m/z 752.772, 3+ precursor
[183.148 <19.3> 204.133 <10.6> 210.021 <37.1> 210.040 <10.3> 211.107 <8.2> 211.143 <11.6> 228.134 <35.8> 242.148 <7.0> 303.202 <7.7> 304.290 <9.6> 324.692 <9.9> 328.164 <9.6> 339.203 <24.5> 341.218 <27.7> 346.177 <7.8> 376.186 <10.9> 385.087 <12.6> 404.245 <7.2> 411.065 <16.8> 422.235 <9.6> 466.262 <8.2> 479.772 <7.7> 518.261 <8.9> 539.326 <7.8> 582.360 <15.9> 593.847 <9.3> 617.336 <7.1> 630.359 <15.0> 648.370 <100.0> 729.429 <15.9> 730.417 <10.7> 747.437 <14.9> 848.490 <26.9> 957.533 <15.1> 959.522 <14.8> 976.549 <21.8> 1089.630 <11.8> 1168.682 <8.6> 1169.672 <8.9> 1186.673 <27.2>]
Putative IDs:
1. VQLVAAFLDLPLQTVPFTVGK (0.99)
Modifications: none
Elemental formula: C108H174N24O28
Calculated mass: 2255.2929 Da
Share of listed intensity explained: 80%
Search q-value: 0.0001
Species: Toxoplasma gondii
Precursor neutral mass: 2255.294 Da
Order not fixed by the main ion series: V1-Q2, V4-A6, L8-D9, P16-F17, G20-K21
Peak assignments:
[183.148 <19.3>(internal LP-CO) 204.133 <10.6>(y2) 210.021 <37.1>(none) 210.040 <10.3>(none) 211.107 <8.2>(b2-NH3) 211.143 <11.6>(internal LP) 228.134 <35.8>(b2) 242.148 <7.0>(internal QL) 303.202 <7.7>(y3) 304.290 <9.6>(none) 324.692 <9.9>(y6^2) 328.164 <9.6>(internal PFT-H2O) 339.203 <24.5>(internal PLQ) 341.218 <27.7>(b3) 346.177 <7.8>(internal PFT) 376.186 <10.9>(internal FLD) 385.087 <12.6>(none) 404.245 <7.2>(y4) 411.065 <16.8>(none) 422.235 <9.6>(none) 466.262 <8.2>(none) 479.772 <7.7>(y9-H2O^2) 518.261 <8.9>(none) 539.326 <7.8>(none) 582.360 <15.9>(b6) 593.847 <9.3>(y11^2) 617.336 <7.1>(none) 630.359 <15.0>(y6-H2O) 648.370 <100.0>(y6) 729.429 <15.9>(b7) 730.417 <10.7>(y7-NH3) 747.437 <14.9>(y7) 848.490 <26.9>(y8) 957.533 <15.1>(b9) 959.522 <14.8>(y9-NH3) 976.549 <21.8>(y9) 1089.630 <11.8>(y10) 1168.682 <8.6>(y11-H2O) 1169.672 <8.9>(y11-NH3) 1186.673 <27.2>(y11)]

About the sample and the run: The sample was prepared from Toxoplasma gondii GT1. Recorded for this sample: material: tachyzoites. Enzyme: trypsin. Instrument of acquisition: Q Exactive.